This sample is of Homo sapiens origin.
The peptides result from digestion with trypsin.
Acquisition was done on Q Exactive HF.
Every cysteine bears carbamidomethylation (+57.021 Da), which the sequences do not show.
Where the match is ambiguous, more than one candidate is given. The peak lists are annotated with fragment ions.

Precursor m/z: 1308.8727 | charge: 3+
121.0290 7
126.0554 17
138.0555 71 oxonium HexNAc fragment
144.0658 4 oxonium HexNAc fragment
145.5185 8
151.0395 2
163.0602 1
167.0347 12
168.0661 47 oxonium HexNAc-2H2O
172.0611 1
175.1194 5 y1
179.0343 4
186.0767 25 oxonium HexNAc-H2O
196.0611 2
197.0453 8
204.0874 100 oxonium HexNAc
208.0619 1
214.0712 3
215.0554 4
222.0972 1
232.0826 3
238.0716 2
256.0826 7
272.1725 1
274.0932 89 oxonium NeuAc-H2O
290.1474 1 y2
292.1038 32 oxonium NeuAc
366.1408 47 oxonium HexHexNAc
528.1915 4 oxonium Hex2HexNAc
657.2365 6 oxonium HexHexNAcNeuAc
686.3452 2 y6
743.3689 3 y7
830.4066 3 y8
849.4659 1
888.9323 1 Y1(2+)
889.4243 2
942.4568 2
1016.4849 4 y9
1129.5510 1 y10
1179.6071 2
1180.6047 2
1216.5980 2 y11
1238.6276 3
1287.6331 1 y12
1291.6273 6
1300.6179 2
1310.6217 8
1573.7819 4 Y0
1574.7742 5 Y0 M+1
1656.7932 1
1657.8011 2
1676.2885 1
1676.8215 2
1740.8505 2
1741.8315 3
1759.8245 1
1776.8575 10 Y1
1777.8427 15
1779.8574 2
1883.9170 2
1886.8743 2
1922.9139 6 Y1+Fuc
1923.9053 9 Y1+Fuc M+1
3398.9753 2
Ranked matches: {"N[+2350.8304]ATASLWSGPGLEDR": "90%"}
Formula: C157H250N26O89
Precursor error: +3.2 ppm
Bond coverage: 9 of 14
Species: Homo sapiens
Observed mass: 3923.596 Da
Order taken from the database: N1-T3, P10-E13